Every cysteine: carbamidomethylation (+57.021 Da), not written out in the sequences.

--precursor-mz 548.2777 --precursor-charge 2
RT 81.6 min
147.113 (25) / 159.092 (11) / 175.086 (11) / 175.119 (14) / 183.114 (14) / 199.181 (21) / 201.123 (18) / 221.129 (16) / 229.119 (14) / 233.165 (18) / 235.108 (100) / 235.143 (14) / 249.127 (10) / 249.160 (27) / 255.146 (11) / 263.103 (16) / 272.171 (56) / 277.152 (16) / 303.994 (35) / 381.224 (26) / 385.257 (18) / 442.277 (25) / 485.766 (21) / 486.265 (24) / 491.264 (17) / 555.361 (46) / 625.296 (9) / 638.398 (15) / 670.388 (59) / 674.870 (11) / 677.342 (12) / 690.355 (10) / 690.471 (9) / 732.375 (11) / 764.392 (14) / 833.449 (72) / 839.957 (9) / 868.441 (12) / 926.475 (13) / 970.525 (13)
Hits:
#1 DFYDGLLPR, probability 99%
Modifications: none
Calculated monoisotopic mass: 1094.5397 Da
Precursor mass error: +1.1 ppm
Backbone bonds with an ion: 6 of 8
From protein: BCR activator of RhoGEF and GTPase (BCR, A0A3Q1M4M7)
Position in protein: 570-578
Taxon: Bos taurus
Measured neutral mass: 1094.541 Da
Order taken from the database: D1-F2, G5-L6
Fragment ions: 175.119 = y1, 235.108 = a2, 255.146 = y2-NH3, 263.103 = b2, 272.171 = y2, 385.257 = y3, 555.361 = y5, 670.388 = y6, 833.449 = y7

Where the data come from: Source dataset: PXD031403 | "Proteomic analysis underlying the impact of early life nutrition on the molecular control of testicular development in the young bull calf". Species of origin: Bos taurus. Sample details: material: testes parenchyma. The proteins had been digested by trypsin. MS2 spectra: HCD, acquired on Q Exactive.